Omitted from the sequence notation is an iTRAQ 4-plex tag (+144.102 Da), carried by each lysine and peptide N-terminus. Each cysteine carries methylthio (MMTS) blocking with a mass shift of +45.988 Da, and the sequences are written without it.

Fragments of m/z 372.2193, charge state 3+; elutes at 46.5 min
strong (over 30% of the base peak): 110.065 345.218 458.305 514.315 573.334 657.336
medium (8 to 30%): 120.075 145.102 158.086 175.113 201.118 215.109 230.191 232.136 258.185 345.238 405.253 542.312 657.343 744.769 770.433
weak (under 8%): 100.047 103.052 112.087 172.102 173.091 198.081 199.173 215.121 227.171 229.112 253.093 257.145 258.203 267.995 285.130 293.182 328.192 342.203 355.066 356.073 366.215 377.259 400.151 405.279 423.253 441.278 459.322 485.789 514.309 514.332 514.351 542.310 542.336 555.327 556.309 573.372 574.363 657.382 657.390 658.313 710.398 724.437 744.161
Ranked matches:
1) LFHDLIGR: confident, 99%
Modified residues: only the fixed ones
Molecular formula: C49[13C]3H83N14[15N]O12
Calculated monoisotopic mass: 1113.6417 Da
Precursor error: -5.0 ppm
Bonds covered: 5 of 7
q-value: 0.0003
Residues whose order the peaks leave open: L1-F2, G7-R8
Marked peaks: y2 = 232.136, y3 = 345.218, y4 = 458.305, y5 = 573.334, y6 = 710.398, b2 = 405.253, b3 = 542.312, b4 = 657.343, b5 = 770.433, y2-NH3 = 215.109, y3-NH3 = 328.192, y4-NH3 = 441.278, y5-H2O = 555.327, y5-NH3 = 556.309, a2 = 377.259, a3 = 514.332, p-H2O+++ = 366.215, immonium R-NH3 = 112.087

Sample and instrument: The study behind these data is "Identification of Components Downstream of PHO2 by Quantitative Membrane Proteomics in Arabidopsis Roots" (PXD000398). The biological material was derived from Arabidopsis thaliana. The study searched for proteins downstream of the ubiquitin-conjugating enzyme PHO2 in Arabidopsis roots. It used iTRAQ-labelled quantitative membrane proteomics, comparing wild type and the pho2 mutant under two phosphate growth conditions, with SCX-fractionated replicate sets. The sample: material: root; fraction: SCX fraction 48. enzyme=trypsin. Instrument for these spectra: TripleTOF 5600.